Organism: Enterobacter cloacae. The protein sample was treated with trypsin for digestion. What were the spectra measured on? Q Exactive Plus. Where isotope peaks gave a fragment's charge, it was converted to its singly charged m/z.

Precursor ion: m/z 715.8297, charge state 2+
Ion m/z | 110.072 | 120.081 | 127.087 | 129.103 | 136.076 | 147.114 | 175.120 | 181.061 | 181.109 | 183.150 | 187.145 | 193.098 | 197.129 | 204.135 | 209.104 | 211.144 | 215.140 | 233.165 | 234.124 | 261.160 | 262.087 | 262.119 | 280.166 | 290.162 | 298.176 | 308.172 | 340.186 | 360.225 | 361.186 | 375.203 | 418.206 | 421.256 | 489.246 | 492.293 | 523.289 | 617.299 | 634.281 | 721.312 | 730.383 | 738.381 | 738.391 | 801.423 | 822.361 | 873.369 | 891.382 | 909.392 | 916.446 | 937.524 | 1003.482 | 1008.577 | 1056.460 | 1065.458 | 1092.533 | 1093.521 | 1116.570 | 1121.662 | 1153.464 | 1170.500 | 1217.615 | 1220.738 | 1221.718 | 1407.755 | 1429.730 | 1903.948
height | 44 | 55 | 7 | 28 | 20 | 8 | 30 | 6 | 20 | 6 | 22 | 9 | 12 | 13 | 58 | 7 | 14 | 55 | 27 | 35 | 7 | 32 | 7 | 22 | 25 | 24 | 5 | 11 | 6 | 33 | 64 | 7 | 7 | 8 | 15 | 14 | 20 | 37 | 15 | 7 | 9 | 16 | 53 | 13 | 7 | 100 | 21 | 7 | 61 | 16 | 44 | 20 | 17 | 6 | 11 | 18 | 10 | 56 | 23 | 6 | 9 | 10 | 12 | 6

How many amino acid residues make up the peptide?
The peptide has 13 residues.

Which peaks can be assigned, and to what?
- y1, 175.120
- y3, 361.186
- y4, 418.206
- y6, 634.281
- y7, 721.312
- y8, 822.361
- y9, 909.392
- y10, 1056.460
- y11, 1170.500
- b2, 261.160
- b3, 375.203
- y9-H2O, 891.382
- a2, 233.165
- int FN-CO, 234.124
- int FN, 262.119
- imm(F), 120.081

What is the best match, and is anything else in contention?
LFNFSTSTN[+0.9840]GGER
Reliability: 98%
Other contenders: none found